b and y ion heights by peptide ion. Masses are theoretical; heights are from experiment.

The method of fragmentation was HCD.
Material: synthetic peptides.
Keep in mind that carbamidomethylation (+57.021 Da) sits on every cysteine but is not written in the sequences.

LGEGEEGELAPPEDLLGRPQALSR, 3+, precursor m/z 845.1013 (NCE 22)
Peak: 171.113 / 16 <b2>;
Peak: 175.119 / 11 <y1>;
Peak: 300.155 / 31 <b3>;
Peak: 357.177 / 22 <b4>;
Peak: 442.757 / 15 <y8²⁺>;
Peak: 486.219 / 48 <b5>;
Peak: 555.841 / 24 <y10²⁺>;
Peak: 613.354 / 16 <y11²⁺>;
Peak: 615.262 / 86 <b6>;
Peak: 672.284 / 16 <b7>;
Peak: 726.402 / 25 <y13²⁺>;
Peak: 774.928 / 1000 <y14²⁺>;
Peak: 801.326 / 73 <b8>;
Peak: 810.447 / 389 <y15²⁺>;
Peak: 866.989 / 297 <y16²⁺>;
Peak: 914.410 / 87 <b9>;
Peak: 931.510 / 70 <y17²⁺>;
Peak: 960.021 / 284 <y18²⁺>;
Peak: 985.447 / 210 <b10>;
Peak: 1024.542 / 168 <y19²⁺>;
Peak: 1089.063 / 34 <y20²⁺>;
Peak: 1117.574 / 47 <y21²⁺>

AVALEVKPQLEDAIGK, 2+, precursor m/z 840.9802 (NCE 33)
Peak: 147.113 / 357 <y1>;
Peak: 171.113 / 493 <b2>;
Peak: 204.134 / 697 <y2>;
Peak: 242.150 / 876 <b3>;
Peak: 317.218 / 252 <y3>;
Peak: 355.234 / 277 <b4>;
Peak: 388.255 / 193 <y4>;
Peak: 484.277 / 540 <b5>;
Peak: 503.282 / 101 <y5>;
Peak: 549.811 / 88 <y10²⁺>;
Peak: 583.345 / 215 <b6>;
Peak: 599.346 / 62 <y11²⁺>;
Peak: 632.325 / 102 <y6>;
Peak: 647.356 / 114 <b12²⁺>;
Peak: 720.409 / 66 <y13²⁺>;
Peak: 755.927 / 175 <y14²⁺>;
Peak: 970.520 / 1000 <y9>;
Peak: 1098.615 / 308 <y10>;
Peak: 1197.684 / 159 <y11>;
Peak: 1326.726 / 118 <y12>

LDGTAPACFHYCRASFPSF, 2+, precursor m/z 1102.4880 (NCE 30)
Peak: 350.171 / 1000 <y3>;
Peak: 387.187 / 143 <b4>;
Peak: 811.410 / 264 <y7>;
Peak: 854.372 / 279 <b15²⁺>;
Peak: 873.879 / 865 <y14²⁺>;
Peak: 909.398 / 138 <y15²⁺>;
Peak: 927.906 / 290 <b16²⁺>;
Peak: 971.440 / 451 <y8>;
Peak: 988.433 / 253 <y17²⁺>;
Peak: 1070.472 / 161 <b10>;
Peak: 1134.504 / 447 <y9>;
Peak: 1271.563 / 605 <y10>;
Peak: 1746.752 / 837 <y14>

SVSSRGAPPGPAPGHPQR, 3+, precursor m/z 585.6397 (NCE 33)
Peak: 175.119 / 85 <y1>;
Peak: 187.108 / 102 <b2>;
Peak: 269.148 / 82 <y4²⁺>;
Peak: 323.169 / 62 <b7²⁺>;
Peak: 346.185 / 456 <y6²⁺>;
Peak: 371.696 / 144 <b8²⁺>;
Peak: 400.230 / 279 <y3>;
Peak: 420.222 / 89 <b9²⁺>;
Peak: 430.230 / 69 <y8²⁺>;
Peak: 448.733 / 144 <b10²⁺>;
Peak: 497.259 / 75 <b11²⁺>;
Peak: 507.267 / 56 <y10²⁺>;
Peak: 532.778 / 75 <b12²⁺>;
Peak: 537.289 / 27 <y4>;
Peak: 555.794 / 216 <y11²⁺>;
Peak: 594.311 / 104 <y5>;
Peak: 645.331 / 474 <b7>;
Peak: 691.363 / 1000 <y6>;
Peak: 742.384 / 31 <b8>;
Peak: 762.401 / 135 <y7>;
Peak: 784.906 / 250 <y16²⁺>;
Peak: 859.453 / 153 <y8>;
Peak: 896.458 / 796 <b10>;
Peak: 916.475 / 193 <y9>;
Peak: 1013.528 / 158 <y10>;
Peak: 1064.548 / 161 <b12>

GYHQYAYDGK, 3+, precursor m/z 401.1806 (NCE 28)
Peak: 147.113 / 122 <y1>;
Peak: 160.084 / 5 <y3²⁺>;
Peak: 204.134 / 1000 <y2>;
Peak: 221.092 / 17 <b2>;
Peak: 241.616 / 101 <y4²⁺>;
Peak: 243.608 / 7 <b4²⁺>;
Peak: 277.134 / 15 <y5²⁺>;
Peak: 319.161 / 685 <y3>;
Peak: 325.140 / 44 <b5²⁺>;
Peak: 358.151 / 134 <b3>;
Peak: 358.666 / 4 <y6²⁺>;
Peak: 360.659 / 19 <b6²⁺>;
Peak: 442.190 / 8 <b7²⁺>;
Peak: 482.225 / 938 <y4>;
Peak: 486.210 / 197 <b4>;
Peak: 491.225 / 115 <y8²⁺>;
Peak: 553.262 / 305 <y5>;
Peak: 572.757 / 20 <y9²⁺>;
Peak: 649.273 / 153 <b5>;
Peak: 716.325 / 30 <y6>;
Peak: 720.310 / 101 <b6>;
Peak: 844.384 / 16 <y7>;
Peak: 883.373 / 4 <b7>

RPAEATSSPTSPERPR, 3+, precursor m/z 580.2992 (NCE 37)
Peak: 175.119 / 217 <y1>;
Peak: 214.640 / 489 <y3²⁺>;
Peak: 227.624 / 10 <b4²⁺>;
Peak: 254.161 / 118 <b2>;
Peak: 263.143 / 25 <b5²⁺>;
Peak: 272.172 / 346 <y2>;
Peak: 313.666 / 102 <b6²⁺>;
Peak: 325.198 / 33 <b3>;
Peak: 327.688 / 380 <y5²⁺>;
Peak: 371.204 / 200 <y6²⁺>;
Peak: 421.728 / 32 <y7²⁺>;
Peak: 428.273 / 136 <y3>;
Peak: 449.225 / 47 <b9²⁺>;
Peak: 454.241 / 218 <b4>;
Peak: 470.254 / 596 <y8²⁺>;
Peak: 513.770 / 144 <y9²⁺>;
Peak: 525.278 / 250 <b5>;
Peak: 557.286 / 102 <y10²⁺>;
Peak: 607.810 / 91 <y11²⁺>;
Peak: 626.326 / 236 <b6>;
Peak: 643.328 / 220 <y12²⁺>;
Peak: 654.368 / 498 <y5>;
Peak: 707.850 / 132 <y13²⁺>;
Peak: 713.358 / 358 <b7>;
Peak: 734.363 / 141 <b14²⁺>;
Peak: 741.400 / 302 <y6>;
Peak: 743.368 / 285 <y14²⁺>;
Peak: 782.889 / 201 <b15²⁺>;
Peak: 791.895 / 945 <y15²⁺>;
Peak: 800.390 / 1000 <b8>;
Peak: 842.448 / 198 <y7>;
Peak: 939.501 / 228 <y8>;
Peak: 998.490 / 71 <b10>;
Peak: 1026.533 / 36 <y9>;
Peak: 1085.522 / 63 <b11>;
Peak: 1113.565 / 37 <y10>;
Peak: 1285.650 / 24 <y12>;
Peak: 1311.618 / 104 <b13>

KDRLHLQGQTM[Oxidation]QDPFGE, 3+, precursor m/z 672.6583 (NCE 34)
Peak: 148.060 / 765 <y1>;
Peak: 205.082 / 891 <y2>;
Peak: 244.129 / 68 <b2>;
Peak: 257.161 / 12 <b4²⁺>;
Peak: 325.690 / 66 <b5²⁺>;
Peak: 352.150 / 224 <y3>;
Peak: 382.232 / 84 <b6²⁺>;
Peak: 400.230 / 77 <b3>;
Peak: 446.262 / 136 <b7²⁺>;
Peak: 449.203 / 533 <y4>;
Peak: 474.772 / 60 <b8²⁺>;
Peak: 513.314 / 79 <b4>;
Peak: 538.802 / 281 <b9²⁺>;
Peak: 564.230 / 34 <y5>;
Peak: 589.325 / 342 <b10²⁺>;
Peak: 650.373 / 229 <b5>;
Peak: 662.843 / 388 <b11²⁺>;
Peak: 726.872 / 198 <b12²⁺>;
Peak: 763.457 / 170 <b6>;
Peak: 784.386 / 1000 <b13²⁺>;
Peak: 832.912 / 59 <b14²⁺>;
Peak: 891.516 / 182 <b7>;
Peak: 906.446 / 66 <b15²⁺>;
Peak: 934.957 / 31 <b16²⁺>;
Peak: 948.537 / 61 <b8>;
Peak: 1076.596 / 78 <b9>;
Peak: 1177.644 / 15 <b10>

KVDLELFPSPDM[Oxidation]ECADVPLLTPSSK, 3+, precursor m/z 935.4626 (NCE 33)
Peak: 147.113 / 46 <y1>;
Peak: 228.171 / 19 <b2>;
Peak: 234.145 / 101 <y2>;
Peak: 321.177 / 72 <y3>;
Peak: 343.198 / 52 <b3>;
Peak: 418.230 / 1000 <y4>;
Peak: 421.753 / 85 <y8²⁺>;
Peak: 456.282 / 28 <b4>;
Peak: 519.277 / 430 <y5>;
Peak: 585.324 / 106 <b5>;
Peak: 632.361 / 166 <y6>;
Peak: 698.408 / 234 <b6>;
Peak: 745.445 / 50 <y7>;
Peak: 842.498 / 843 <y8>;
Peak: 845.477 / 500 <b7>;
Peak: 888.413 / 64 <y16²⁺>;
Peak: 941.567 / 98 <y9>;
Peak: 980.456 / 98 <y18²⁺>;
Peak: 1029.562 / 162 <b9>;
Peak: 1053.990 / 23 <y19²⁺>;
Peak: 1056.594 / 131 <y10>;
Peak: 1127.631 / 110 <y11>;
Peak: 1241.641 / 40 <b11>;
Peak: 1287.661 / 73 <y12>;
Peak: 1388.677 / 24 <b12>;
Peak: 1416.704 / 29 <y13>

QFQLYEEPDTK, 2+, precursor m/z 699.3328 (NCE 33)
Peak: 147.113 / 77 <y1>;
Peak: 248.160 / 537 <y2>;
Peak: 276.134 / 249 <b2>;
Peak: 363.187 / 65 <y3>;
Peak: 404.193 / 194 <b3>;
Peak: 441.198 / 8 <y7²⁺>;
Peak: 460.240 / 1000 <y4>;
Peak: 517.277 / 16 <b4>;
Peak: 561.769 / 4 <y9²⁺>;
Peak: 589.283 / 200 <y5>;
Peak: 680.340 / 7 <b5>;
Peak: 718.325 / 275 <y6>;
Peak: 809.383 / 4 <b6>;
Peak: 881.389 / 514 <y7>;
Peak: 938.425 / 4 <b7>;
Peak: 994.473 / 290 <y8>;
Peak: 1122.531 / 109 <y9>;
Peak: 1251.553 / 4 <b10>;
Peak: 1269.600 / 23 <y10>

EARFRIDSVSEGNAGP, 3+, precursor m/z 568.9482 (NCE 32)
Peak: 116.071 / 831 <y1>;
Peak: 173.092 / 636 <y2>;
Peak: 244.129 / 37 <y3>;
Peak: 444.738 / 209 <b7²⁺>;
Peak: 488.254 / 32 <b8²⁺>;
Peak: 537.788 / 84 <b9²⁺>;
Peak: 581.304 / 108 <b10²⁺>;
Peak: 645.826 / 200 <b11²⁺>;
Peak: 674.336 / 219 <b12²⁺>;
Peak: 674.828 / 131 <y13²⁺>;
Peak: 731.358 / 1000 <b13²⁺>;
Peak: 752.879 / 573 <y14²⁺>;
Peak: 766.876 / 327 <b14²⁺>;
Peak: 795.387 / 704 <b15²⁺>;
Peak: 888.469 / 37 <b7>

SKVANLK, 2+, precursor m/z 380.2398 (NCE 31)
Peak: 147.113 / 255 <y1>;
Peak: 216.134 / 275 <b2>;
Peak: 260.197 / 204 <y2>;
Peak: 315.203 / 78 <b3>;
Peak: 336.724 / 78 <y6²⁺>;
Peak: 374.240 / 169 <y3>;
Peak: 386.240 / 22 <b4>;
Peak: 445.277 / 420 <y4>;
Peak: 500.283 / 36 <b5>;
Peak: 544.345 / 1000 <y5>;
Peak: 672.440 / 33 <y6>

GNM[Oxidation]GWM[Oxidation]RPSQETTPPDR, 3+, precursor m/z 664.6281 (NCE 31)
Peak: 172.072 / 175 <b2>;
Peak: 175.119 / 344 <y1>;
Peak: 242.629 / 258 <y4²⁺>;
Peak: 319.107 / 153 <b3>;
Peak: 387.199 / 99 <y3>;
Peak: 484.251 / 744 <y4>;
Peak: 564.270 / 79 <y10²⁺>;
Peak: 585.299 / 257 <y5>;
Peak: 642.321 / 380 <y11²⁺>;
Peak: 686.347 / 389 <y6>;
Peak: 715.838 / 491 <y12²⁺>;
Peak: 808.878 / 152 <y13²⁺>;
Peak: 815.389 / 263 <y7>;
Peak: 837.389 / 1000 <y14²⁺>;
Peak: 865.344 / 95 <b7>;
Peak: 910.906 / 115 <y15²⁺>;
Peak: 1049.429 / 85 <b9>

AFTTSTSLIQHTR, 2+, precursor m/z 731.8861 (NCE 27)
Peak: 175.119 / 78 <y1>;
Peak: 219.113 / 357 <b2>;
Peak: 276.167 / 172 <y2>;
Peak: 320.160 / 162 <b3>;
Peak: 413.226 / 302 <y3>;
Peak: 421.208 / 42 <b4>;
Peak: 478.270 / 30 <y8²⁺>;
Peak: 521.786 / 135 <y9²⁺>;
Peak: 541.284 / 485 <y4>;
Peak: 572.309 / 308 <y10²⁺>;
Peak: 609.288 / 41 <b6>;
Peak: 622.833 / 1000 <y11²⁺>;
Peak: 654.368 / 403 <y5>;
Peak: 696.367 / 217 <y12²⁺>;
Peak: 767.452 / 269 <y6>;
Peak: 809.404 / 31 <b8>;
Peak: 854.484 / 587 <y7>;
Peak: 922.488 / 41 <b9>;
Peak: 955.532 / 547 <y8>;
Peak: 1042.564 / 562 <y9>;
Peak: 1143.612 / 420 <y10>;
Peak: 1187.605 / 57 <b11>;
Peak: 1244.659 / 372 <y11>;
Peak: 1288.653 / 49 <b12>